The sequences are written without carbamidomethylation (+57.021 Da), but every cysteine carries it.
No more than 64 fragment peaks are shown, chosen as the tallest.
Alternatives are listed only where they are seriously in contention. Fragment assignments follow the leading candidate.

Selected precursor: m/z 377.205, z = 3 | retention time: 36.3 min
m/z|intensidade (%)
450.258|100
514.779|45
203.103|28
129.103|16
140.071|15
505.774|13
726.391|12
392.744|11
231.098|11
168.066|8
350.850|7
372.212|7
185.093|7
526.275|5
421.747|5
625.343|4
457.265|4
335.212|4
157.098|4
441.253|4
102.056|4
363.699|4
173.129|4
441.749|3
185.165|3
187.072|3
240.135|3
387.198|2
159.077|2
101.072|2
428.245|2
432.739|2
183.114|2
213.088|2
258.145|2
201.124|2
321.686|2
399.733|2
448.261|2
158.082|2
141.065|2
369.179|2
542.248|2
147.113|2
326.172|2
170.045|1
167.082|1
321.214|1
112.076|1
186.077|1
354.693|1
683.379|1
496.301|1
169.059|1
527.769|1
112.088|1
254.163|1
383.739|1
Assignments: y3 +RPD (387.198), y5(2+) +VR (321.686), y7(2+) +VT (421.747), y9(2+) +EG (514.779), b2 +TE (231.098), b8(2+) (450.258), y4-NH3 (526.275), y5-NH3 (625.343), y9-H2O(2+) (505.774), b2-H2O (213.088), b4-H2O (369.179), b8-H2O(2+) (441.253), b8-NH3(2+) (441.749), a2 (203.103), int GV-CO (129.103), int GV (157.098), int EG-CO (159.077), int VT-CO (173.129), int VT-H2O (183.114), int EG (187.072), int VT (201.124), int GVT-H2O (240.135), int RP (254.163), int GVT (258.145), immonium E (102.056), immonium R-NH3 (112.088)
Possible sequences:
* TEGVTVRRPD - confident, 99%
Modifications: none
Elemental formula: C46H80N16O17
Theoretical neutral mass: 1128.5887 Da
Explained intensity: 70%
Source protein: Glycine amidinotransferase, mitochondrial (GATM, P50440)
Location: 136-145
Residues whose order the peaks leave open: V4-T5, V6-R7, P9-D10

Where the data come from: organism=Homo sapiens. Conditions of this sample: method: Q Exactive, LC-MS/MS. Spectra were acquired by HCD fragmentation.